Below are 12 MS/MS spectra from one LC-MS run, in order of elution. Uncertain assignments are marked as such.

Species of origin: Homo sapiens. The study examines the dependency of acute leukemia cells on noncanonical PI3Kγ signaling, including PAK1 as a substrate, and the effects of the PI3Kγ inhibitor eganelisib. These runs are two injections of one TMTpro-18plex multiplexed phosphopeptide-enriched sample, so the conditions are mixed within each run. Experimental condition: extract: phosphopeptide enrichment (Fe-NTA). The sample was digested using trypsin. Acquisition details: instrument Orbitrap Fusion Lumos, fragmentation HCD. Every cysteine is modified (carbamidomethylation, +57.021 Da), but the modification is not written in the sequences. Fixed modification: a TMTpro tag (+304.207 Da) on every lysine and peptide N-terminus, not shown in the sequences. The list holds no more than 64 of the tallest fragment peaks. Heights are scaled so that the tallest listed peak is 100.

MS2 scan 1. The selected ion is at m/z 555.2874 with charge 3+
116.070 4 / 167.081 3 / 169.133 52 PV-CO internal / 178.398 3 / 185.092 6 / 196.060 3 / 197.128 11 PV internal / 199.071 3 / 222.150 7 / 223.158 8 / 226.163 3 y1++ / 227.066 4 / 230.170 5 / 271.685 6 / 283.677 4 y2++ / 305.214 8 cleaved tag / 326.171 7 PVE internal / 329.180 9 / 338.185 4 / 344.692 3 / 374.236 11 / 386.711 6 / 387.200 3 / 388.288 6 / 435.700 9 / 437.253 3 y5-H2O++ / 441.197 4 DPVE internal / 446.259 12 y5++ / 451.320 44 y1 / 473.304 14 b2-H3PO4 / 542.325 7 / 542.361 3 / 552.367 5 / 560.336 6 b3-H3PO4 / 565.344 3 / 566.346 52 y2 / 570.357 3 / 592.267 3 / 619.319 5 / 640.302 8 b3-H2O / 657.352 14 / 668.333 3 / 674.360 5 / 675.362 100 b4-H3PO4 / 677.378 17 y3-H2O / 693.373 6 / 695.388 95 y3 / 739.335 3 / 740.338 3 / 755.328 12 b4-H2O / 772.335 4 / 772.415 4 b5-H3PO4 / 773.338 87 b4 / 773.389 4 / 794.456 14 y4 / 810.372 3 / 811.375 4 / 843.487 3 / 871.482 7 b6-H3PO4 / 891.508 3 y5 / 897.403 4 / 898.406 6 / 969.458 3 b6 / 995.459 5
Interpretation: S(+79.97)VSDPVEDK [firm]

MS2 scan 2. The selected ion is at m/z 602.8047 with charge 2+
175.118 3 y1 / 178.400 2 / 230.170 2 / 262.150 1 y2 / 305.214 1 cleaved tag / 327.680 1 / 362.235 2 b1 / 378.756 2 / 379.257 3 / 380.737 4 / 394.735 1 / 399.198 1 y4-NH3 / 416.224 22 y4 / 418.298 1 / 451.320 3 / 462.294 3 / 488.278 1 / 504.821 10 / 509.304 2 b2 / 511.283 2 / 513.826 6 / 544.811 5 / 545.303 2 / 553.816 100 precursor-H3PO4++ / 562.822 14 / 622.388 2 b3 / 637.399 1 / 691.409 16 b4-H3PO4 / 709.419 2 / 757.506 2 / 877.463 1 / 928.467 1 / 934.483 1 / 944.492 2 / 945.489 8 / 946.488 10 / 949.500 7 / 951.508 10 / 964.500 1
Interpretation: GFLS(+79.97)PGSR [firm]

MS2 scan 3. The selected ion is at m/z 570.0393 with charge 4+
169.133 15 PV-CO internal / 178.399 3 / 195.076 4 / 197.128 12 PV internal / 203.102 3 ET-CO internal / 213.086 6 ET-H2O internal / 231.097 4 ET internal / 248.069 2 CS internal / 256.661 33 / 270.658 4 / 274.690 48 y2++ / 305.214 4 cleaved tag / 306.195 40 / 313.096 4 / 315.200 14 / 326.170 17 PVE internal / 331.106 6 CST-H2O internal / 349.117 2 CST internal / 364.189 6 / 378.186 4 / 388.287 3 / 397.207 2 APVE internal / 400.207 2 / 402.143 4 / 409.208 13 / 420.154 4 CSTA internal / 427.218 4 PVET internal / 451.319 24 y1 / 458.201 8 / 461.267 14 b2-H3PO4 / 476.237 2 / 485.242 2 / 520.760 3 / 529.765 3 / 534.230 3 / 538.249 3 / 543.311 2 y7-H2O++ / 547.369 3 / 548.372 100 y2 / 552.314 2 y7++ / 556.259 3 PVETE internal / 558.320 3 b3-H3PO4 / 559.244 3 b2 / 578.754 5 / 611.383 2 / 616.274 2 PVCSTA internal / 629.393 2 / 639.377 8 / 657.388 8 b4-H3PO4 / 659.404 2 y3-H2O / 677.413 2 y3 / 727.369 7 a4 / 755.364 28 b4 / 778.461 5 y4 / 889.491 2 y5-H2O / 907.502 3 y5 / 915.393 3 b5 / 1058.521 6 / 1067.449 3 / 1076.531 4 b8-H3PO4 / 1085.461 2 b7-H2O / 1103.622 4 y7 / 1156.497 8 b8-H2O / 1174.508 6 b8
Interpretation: SS(+79.97)PVCSTAPVETEPK [good] or S(+79.97)SPVCSTAPVETEPK [speculative]
The fragments leave the site open.

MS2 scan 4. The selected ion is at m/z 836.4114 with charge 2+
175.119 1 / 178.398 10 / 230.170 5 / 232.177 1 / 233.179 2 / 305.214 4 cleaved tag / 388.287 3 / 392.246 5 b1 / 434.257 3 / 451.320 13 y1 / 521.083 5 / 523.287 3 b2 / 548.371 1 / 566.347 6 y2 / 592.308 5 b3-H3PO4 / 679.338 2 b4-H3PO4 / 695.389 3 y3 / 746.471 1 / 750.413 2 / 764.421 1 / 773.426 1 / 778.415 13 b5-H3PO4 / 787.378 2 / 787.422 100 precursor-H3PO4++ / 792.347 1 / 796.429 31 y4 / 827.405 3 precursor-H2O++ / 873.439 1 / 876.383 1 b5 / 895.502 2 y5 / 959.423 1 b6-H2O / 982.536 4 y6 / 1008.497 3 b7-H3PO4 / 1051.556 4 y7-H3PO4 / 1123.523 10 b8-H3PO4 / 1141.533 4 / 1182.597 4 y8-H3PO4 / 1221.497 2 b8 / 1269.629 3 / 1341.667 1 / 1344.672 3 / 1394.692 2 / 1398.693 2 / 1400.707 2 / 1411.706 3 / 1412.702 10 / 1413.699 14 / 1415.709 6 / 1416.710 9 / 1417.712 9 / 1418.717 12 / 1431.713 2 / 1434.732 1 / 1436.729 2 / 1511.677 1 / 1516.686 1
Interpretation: SMS(+79.97)SVTEDK [firm]

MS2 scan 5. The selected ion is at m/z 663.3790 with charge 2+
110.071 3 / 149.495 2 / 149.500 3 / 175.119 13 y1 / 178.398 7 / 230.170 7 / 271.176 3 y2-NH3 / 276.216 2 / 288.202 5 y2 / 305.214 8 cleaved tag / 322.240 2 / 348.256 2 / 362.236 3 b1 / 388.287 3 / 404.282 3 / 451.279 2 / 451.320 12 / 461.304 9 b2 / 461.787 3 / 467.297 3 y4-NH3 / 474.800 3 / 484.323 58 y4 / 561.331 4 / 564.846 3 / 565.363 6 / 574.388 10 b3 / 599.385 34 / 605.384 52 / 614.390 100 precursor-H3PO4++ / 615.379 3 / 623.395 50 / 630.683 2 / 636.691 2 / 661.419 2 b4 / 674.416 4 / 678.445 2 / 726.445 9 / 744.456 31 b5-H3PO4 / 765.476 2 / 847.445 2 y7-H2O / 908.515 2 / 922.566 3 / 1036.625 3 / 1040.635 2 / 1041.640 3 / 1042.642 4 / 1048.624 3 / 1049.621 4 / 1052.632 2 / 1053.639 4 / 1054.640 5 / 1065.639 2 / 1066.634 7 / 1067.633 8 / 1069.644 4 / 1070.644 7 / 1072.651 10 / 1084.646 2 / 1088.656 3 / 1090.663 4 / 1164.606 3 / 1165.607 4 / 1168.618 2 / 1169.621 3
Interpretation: GVIST(+79.97)PVIR [firm]

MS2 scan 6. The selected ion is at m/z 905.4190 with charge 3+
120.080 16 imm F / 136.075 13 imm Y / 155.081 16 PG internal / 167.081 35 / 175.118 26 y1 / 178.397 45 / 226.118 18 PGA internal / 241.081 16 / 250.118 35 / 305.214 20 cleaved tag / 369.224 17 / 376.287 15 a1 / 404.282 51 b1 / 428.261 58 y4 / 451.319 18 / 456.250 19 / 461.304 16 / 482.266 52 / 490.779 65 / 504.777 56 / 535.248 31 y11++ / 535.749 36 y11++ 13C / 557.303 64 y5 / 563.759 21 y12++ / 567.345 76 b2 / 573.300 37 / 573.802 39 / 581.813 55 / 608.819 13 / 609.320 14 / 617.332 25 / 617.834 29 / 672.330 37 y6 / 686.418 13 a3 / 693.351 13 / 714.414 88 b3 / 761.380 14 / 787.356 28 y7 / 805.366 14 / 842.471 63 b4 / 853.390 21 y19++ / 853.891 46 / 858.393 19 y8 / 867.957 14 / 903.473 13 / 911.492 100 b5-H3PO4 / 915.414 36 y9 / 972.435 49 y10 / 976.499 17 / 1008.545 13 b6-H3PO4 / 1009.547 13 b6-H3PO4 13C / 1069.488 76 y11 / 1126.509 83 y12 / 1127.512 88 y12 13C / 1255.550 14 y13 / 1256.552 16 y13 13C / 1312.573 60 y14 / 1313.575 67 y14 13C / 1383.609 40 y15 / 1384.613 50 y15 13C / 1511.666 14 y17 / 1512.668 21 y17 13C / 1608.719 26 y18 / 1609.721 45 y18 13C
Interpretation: VYFQS(+79.97)PPGAAGEGPGGADDEGPVR [firm]

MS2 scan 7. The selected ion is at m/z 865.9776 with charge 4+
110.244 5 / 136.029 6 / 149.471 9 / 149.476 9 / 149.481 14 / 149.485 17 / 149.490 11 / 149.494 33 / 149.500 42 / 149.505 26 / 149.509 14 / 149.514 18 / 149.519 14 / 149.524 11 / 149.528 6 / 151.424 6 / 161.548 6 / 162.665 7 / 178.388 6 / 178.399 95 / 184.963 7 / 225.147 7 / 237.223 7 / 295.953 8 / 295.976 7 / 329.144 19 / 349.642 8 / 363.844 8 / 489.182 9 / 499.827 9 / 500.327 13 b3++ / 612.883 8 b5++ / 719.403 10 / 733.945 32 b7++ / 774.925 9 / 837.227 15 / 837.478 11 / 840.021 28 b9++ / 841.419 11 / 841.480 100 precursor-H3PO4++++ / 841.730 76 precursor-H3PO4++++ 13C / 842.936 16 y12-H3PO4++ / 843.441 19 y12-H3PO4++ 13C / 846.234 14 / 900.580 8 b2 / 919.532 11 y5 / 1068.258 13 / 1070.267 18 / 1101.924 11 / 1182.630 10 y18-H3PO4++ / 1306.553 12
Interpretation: YKVPQLEIVPNS(+79.97)AEERLHSMK [fair] or YKVPQLEIVPNSAEERLHS(+79.97)MK [speculative]
The fragments leave the site open.

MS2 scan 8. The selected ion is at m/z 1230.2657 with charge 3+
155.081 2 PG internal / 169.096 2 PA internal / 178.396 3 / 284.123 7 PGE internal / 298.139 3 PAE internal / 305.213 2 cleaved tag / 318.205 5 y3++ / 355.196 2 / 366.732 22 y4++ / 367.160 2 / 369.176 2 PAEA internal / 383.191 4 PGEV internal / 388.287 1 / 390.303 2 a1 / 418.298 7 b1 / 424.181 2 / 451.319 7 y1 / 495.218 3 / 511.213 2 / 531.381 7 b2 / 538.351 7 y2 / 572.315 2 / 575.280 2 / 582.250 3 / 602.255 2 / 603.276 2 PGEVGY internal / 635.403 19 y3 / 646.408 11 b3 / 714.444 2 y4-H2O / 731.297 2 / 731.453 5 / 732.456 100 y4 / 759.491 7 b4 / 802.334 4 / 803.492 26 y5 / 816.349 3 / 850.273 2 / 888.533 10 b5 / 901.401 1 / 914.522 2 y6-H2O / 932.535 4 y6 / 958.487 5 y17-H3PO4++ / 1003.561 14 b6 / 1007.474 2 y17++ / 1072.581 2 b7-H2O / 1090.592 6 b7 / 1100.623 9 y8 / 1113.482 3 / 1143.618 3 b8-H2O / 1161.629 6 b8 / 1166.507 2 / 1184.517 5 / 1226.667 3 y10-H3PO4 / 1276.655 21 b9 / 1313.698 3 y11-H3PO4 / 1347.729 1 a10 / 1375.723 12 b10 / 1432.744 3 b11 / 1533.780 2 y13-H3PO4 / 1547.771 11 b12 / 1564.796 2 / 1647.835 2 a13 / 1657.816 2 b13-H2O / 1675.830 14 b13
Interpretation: LIDLEDSADVGDQPGEVGYSGS(+79.97)PAEAPPSK [good] or LIDLEDSADVGDQPGEVGYS(+79.97)GSPAEAPPSK [speculative]
The fragments leave the site open.

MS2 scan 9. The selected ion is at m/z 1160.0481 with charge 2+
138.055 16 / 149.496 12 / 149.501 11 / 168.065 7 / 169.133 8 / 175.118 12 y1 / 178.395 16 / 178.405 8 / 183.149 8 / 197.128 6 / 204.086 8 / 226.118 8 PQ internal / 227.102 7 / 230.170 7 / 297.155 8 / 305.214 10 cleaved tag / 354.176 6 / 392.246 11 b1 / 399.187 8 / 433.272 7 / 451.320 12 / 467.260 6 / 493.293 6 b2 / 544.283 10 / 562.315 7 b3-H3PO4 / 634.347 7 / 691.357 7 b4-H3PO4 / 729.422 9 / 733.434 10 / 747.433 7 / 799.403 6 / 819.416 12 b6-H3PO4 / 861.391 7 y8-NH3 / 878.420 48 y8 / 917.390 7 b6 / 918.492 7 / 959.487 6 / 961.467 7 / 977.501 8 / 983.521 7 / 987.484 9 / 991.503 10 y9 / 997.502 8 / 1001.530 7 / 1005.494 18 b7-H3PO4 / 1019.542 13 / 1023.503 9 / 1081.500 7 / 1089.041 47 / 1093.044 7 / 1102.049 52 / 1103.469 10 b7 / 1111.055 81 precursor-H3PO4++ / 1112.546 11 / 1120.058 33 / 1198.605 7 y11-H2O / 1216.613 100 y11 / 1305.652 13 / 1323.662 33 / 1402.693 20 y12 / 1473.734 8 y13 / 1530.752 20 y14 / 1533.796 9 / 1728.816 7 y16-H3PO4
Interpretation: STS(+79.97)EGAWPQLPSGLSMMR [firm]

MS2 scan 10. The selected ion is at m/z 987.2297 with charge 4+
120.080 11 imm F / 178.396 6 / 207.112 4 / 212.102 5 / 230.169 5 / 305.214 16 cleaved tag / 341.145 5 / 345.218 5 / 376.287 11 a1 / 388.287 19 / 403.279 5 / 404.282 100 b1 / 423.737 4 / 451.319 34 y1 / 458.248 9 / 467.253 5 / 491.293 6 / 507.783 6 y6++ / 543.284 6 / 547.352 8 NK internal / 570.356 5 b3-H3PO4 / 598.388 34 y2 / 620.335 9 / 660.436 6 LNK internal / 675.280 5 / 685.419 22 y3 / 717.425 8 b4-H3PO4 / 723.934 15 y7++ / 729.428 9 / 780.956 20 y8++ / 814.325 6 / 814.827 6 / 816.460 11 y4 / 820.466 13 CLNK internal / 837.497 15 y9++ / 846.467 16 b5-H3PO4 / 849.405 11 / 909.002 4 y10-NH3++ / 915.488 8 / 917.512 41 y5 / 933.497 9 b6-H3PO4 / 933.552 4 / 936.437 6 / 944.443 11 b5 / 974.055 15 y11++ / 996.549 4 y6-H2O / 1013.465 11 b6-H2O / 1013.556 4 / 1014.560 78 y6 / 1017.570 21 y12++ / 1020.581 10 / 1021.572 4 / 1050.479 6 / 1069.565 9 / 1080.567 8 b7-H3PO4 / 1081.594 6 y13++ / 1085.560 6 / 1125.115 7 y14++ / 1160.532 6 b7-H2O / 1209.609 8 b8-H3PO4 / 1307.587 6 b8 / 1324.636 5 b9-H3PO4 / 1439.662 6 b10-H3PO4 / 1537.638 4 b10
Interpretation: VPS(+79.97)FESFEDDCSQSLCLNKPTMSFK [firm]

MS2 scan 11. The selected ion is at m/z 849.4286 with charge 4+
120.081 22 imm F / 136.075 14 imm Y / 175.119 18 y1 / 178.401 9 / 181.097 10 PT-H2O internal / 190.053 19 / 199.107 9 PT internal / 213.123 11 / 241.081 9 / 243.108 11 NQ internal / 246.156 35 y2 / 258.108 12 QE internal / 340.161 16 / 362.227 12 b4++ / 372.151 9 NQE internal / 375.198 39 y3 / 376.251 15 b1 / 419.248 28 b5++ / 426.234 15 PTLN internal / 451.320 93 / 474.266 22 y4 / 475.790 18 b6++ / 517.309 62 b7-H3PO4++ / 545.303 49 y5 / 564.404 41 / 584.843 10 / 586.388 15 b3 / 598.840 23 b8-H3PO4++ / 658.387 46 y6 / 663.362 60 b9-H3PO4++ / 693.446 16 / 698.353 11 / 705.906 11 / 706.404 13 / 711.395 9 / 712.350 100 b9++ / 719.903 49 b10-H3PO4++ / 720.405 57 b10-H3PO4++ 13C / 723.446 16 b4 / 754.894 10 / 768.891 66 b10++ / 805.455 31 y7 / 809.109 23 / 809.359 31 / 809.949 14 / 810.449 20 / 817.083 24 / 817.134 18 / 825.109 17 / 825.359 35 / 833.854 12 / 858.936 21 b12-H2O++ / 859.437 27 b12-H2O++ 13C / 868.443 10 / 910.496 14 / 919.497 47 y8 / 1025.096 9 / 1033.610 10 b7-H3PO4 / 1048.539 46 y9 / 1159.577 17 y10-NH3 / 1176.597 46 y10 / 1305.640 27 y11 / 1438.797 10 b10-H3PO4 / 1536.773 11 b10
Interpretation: APLHNLT(+79.97)YELPTLNQEQENFLAVEAR [firm]

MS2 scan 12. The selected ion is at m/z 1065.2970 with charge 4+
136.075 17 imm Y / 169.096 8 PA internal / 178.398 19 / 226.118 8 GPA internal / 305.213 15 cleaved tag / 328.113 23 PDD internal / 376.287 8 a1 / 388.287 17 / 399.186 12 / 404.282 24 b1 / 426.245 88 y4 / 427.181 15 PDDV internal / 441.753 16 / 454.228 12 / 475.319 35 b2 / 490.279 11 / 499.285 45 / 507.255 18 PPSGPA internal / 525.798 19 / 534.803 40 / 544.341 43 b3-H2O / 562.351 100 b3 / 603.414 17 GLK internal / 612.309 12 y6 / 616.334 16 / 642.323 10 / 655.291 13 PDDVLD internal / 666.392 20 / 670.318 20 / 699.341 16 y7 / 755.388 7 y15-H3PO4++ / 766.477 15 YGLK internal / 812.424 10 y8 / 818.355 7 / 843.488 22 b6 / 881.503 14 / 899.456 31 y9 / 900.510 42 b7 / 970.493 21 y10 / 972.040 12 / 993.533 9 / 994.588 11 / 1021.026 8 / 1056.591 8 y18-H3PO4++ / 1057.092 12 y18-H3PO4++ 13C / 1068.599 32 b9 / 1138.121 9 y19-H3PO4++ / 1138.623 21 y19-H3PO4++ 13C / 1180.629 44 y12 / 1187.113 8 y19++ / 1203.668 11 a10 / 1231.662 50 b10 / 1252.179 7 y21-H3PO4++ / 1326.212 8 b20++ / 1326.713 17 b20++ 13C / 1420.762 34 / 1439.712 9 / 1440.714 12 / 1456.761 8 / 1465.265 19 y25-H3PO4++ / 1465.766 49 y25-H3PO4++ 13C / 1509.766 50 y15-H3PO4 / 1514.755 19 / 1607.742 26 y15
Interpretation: VASPPSGPAYPDDVLDYGLKPYS(+79.97)PLASLSGEPPGR [firm]